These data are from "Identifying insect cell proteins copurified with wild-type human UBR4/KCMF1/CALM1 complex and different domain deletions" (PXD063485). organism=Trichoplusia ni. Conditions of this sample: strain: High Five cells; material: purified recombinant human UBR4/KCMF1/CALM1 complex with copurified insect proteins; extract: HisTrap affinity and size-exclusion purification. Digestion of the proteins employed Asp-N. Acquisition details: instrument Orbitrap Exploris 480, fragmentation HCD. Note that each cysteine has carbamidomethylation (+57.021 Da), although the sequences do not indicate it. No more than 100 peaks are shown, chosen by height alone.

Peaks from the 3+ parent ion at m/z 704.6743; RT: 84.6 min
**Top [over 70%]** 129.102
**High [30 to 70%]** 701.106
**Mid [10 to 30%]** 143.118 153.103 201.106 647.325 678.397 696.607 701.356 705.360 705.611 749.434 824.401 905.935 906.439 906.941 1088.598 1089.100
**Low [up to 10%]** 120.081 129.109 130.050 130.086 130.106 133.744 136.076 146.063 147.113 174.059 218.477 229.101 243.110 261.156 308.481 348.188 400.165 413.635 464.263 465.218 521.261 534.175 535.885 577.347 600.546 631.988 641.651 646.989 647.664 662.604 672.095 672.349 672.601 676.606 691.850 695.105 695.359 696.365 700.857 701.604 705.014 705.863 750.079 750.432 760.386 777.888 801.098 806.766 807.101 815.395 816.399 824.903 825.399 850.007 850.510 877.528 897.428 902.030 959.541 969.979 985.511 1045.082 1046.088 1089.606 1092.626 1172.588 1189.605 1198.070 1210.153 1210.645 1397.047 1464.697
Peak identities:
ion	m/z
y1 +K	147.113
y2 +N	261.156
y3 +S	348.188
y9	1189.605
y11^2+ +TV	695.359
y13^2+ +EE	824.401
y14^2+ +Y	905.935
y15^2+ +K	969.979
y15^3+	646.989
b1 +[Acetyl]-M	174.059
b3 +KY	465.218
y1-H2O	129.102
y1-NH3	130.086
y13-H2O^2+	815.395
y14-NH3^2+	897.428
a1	146.063
Imm-Y	136.076
y13^2+ M+1	824.903
y13^2+ M+2	825.399
y14^2+ M+1	906.439
y14^2+ M+2	906.941
Candidate peptides:
* [Acetyl]-MKYEETVLQREWESNK (99%)
Modifications: acetylation on the N-terminus | Chemical formula: C92H142N24O31S | Calculated mass: 2110.9994 Da | Error: +0.8 ppm | Share of listed intensity explained: 34% | Cleavages seen: 8 of 15 | Protein: Exocyst complex component 1 (LOC113505914, A0A7E5WUR5) | Residues: 1-16 | Neutral mass: 2111.001 Da | Order taken from the database: T6-V7, L8-E13